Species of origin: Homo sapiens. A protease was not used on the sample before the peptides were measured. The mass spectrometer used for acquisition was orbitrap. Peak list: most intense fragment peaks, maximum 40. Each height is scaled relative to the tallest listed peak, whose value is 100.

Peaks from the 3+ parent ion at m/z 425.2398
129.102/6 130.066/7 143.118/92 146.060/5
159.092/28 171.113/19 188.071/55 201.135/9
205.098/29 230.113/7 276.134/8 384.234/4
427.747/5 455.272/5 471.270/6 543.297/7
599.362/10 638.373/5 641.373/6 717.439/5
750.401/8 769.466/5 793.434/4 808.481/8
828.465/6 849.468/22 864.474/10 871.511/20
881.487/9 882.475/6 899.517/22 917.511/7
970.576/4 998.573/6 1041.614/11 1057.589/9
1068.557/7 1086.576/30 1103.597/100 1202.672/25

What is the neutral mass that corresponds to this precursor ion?
Neutral mass: 1272.698 Da; formula: (m/z − 1.00728) × 3.

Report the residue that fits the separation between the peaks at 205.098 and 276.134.
Spacing 71.036 -> alanine (A), residue mass 71.037.

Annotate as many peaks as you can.
205.10 [y1 +W], 276.13 [y2 +A], 1103.60 [y9], 1202.67 [y10 +V], 171.11 [b2 +AV], 455.27 [b4 +QR], 641.37 [b6 +VS], 769.47 [b7 +K], 998.57 [b9 +TQ], 1086.58 [y9-NH3], 543.30 [y9-H2O++], 143.12 [a2], 970.58 [a9], 230.11 [internal-TQ], 384.23 [internal-VQR], 471.27 [internal-QRVS], 159.09 [Imm-W]

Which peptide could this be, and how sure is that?
AVQRVSKTQAW
Estimated probability: 0.99

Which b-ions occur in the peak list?
b2, b4, b6, b7 and b9.

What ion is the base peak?
mz=1103.597; ion=y9; description=the last 9 residues (QRVSKTQAW), charge 1+

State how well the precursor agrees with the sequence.
Theoretical m/z 425.2386; mass error +2.9 ppm.